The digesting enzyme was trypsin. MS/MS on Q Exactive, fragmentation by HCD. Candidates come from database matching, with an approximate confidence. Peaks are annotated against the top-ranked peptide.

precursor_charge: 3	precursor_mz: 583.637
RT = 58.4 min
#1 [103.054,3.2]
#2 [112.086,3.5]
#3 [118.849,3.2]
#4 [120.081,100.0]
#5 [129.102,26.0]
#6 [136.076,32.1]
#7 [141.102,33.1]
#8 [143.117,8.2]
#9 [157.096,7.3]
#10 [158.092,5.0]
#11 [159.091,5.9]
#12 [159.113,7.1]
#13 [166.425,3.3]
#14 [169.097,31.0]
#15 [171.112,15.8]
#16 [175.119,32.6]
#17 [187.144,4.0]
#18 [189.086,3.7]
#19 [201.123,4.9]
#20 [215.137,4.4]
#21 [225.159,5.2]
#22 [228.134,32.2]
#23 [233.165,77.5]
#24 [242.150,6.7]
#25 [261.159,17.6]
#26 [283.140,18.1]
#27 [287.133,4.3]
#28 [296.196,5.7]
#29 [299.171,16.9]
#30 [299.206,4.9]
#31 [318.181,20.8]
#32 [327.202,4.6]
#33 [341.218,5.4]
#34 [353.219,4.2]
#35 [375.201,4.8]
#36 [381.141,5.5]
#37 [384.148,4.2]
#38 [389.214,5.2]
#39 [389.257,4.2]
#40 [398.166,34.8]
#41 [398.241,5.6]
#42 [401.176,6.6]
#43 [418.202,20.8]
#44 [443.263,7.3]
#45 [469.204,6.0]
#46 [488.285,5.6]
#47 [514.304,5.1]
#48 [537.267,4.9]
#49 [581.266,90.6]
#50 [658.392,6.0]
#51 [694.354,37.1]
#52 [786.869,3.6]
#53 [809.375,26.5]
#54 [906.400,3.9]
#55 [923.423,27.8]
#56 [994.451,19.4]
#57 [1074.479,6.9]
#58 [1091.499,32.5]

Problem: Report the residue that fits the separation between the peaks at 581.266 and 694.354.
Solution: The step is 113.088; leucine or isoleucine (L/I) has residue mass 113.084 and matches it.

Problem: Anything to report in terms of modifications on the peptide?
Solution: None.

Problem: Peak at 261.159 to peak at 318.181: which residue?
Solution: Difference 57.022, in line with glycine (G) (residue mass 57.021).

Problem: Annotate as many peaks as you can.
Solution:
- y1, 175.119
- y3, 418.202
- y4, 581.266
- y5, 694.354
- y6, 809.375
- y7, 923.423
- y8, 994.451
- y9, 1091.499
- b2, 261.159
- b3, 318.181
- b5, 488.285
- b7, 658.392
- y1-NH3, 158.092
- y2-NH3, 287.133
- y3-NH3, 401.176
- y7-NH3, 906.400
- y9-NH3, 1074.479
- a2, 233.165
- internal GV-CO, 129.102
- internal AP-CO, 141.102
- internal IG-CO, 143.117
- internal GV, 157.096
- internal AP, 169.097
- internal IG, 171.112
- internal GVA, 228.134
- internal AVA, 242.150
- internal PAN, 283.140
- internal GVAV, 327.202
- internal IGVA, 341.218
- internal PAND, 398.166
- immonium R-NH3, 112.086
- immonium F, 120.081
- immonium Y, 136.076

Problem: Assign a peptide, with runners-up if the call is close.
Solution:
  FIGVAVAPANDIYNER | high, 99%

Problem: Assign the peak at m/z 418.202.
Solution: Ion: y3. m/z: 418.202. Corresponds to the last 3 residues (NER), charge 1+.

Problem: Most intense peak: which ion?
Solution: You are looking at immonium F at m/z 120.081, which corresponds to the immonium ion of phenylalanine.

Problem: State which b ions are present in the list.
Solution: b2, b3, b5 and b7.

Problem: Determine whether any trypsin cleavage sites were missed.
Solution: Zero.